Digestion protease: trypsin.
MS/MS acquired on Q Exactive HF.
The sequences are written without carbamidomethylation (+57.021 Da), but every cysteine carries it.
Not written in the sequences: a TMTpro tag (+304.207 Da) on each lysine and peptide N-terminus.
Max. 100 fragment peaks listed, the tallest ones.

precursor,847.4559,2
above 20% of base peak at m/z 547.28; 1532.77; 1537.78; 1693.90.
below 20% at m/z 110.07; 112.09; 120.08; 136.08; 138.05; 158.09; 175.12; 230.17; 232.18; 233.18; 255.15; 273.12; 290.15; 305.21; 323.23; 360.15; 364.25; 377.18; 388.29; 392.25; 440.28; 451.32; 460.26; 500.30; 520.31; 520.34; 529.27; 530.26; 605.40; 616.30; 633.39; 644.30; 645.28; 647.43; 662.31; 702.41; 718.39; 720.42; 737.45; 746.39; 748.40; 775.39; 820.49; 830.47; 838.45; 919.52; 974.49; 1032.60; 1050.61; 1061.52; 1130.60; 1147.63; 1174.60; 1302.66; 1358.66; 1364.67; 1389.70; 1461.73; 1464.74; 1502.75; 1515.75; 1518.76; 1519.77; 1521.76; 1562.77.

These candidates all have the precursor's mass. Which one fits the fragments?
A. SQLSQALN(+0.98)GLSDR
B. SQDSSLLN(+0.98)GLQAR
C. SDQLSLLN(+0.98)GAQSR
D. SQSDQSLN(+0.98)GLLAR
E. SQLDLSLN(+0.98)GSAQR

Choice A, SQLSQALN(+0.98)GLSDR. Matches (b and y ions) = 17 for A, 6 for B, 5 for C, 6 for D and 9 for E.

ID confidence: 0.99
Fragment assignments:
- precursor, 1693.90
- y5, 547.28
- y6, 662.31
- y1, 175.12
- b8, 1147.63
- b6, 919.52
- b3, 633.39
- b2, 520.31
- b7, 1032.60
- y10, 1061.52
- b1, 392.25
- cleaved tag, 305.21
- precursor-H2O²⁺, 838.45
- b4, 720.42
- y11, 1174.60
- y6-H2O, 644.30
- y6-NH3, 645.28
- y7, 775.39
- y12, 1302.66
- y3-NH3, 360.15
- y9, 974.49
- a3, 605.40
- y1-NH3, 158.09
- b5-H2O, 830.47
- y5-NH3, 530.26
- y2-NH3, 273.12
- y5-H2O, 529.27
- Imm-R-NH3, 112.09
- a1, 364.25
- b8-NH3, 1130.60
- y3, 377.18
- b4-H2O, 702.41
- y2, 290.15